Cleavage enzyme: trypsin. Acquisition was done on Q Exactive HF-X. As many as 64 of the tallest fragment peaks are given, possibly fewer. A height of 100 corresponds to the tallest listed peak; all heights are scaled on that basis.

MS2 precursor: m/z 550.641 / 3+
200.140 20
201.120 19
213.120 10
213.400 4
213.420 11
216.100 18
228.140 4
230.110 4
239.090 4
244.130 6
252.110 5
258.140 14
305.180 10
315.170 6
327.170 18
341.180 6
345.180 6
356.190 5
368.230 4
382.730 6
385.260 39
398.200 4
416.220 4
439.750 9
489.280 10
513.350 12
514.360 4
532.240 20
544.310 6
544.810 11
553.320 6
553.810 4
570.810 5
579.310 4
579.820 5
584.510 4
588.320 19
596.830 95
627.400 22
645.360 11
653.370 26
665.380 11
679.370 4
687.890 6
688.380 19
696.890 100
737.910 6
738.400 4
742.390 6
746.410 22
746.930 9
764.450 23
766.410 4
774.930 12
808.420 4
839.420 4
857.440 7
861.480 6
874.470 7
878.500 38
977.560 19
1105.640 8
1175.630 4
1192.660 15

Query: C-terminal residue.
Arginine, symbol R.

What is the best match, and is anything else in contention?
TGVSISQVNHNKPLR
Confidence in the match: high

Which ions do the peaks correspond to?
m/z 385.260: y3
m/z 513.350: y4
m/z 627.400: y5
m/z 764.450: y6
m/z 382.730: y6^2
m/z 878.500: y7
m/z 439.750: y7^2
m/z 977.560: y8
m/z 489.280: y8^2
m/z 1105.640: y9
m/z 553.320: y9^2
m/z 1192.660: y10
m/z 596.830: y10^2
m/z 653.370: y11^2
m/z 696.890: y12^2
m/z 746.410: y13^2
m/z 774.930: y14^2
m/z 258.140: b3
m/z 345.180: b4
m/z 738.400: b14^2
m/z 368.230: y3-NH3
m/z 861.480: y7-NH3
m/z 544.810: y9-NH3^2
m/z 1175.630: y10-NH3
m/z 588.320: y10-NH3^2
m/z 687.890: y12-H2O^2
m/z 688.380: y12-NH3^2
m/z 737.910: y13-NH3^2
m/z 766.410: y14-NH3^2
m/z 327.170: b4-H2O
m/z 244.130: internal GVS
m/z 252.110: internal NH

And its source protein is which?
Flotillin-1 (Flot1, Q9Z1E1), residues 412 to 426; it is shared, with other genes numbering 1.

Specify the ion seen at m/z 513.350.
m/z 513.350 corresponds to y4, i.e. the last 4 residues (KPLR), charge 1+.

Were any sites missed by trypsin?
Count: 0.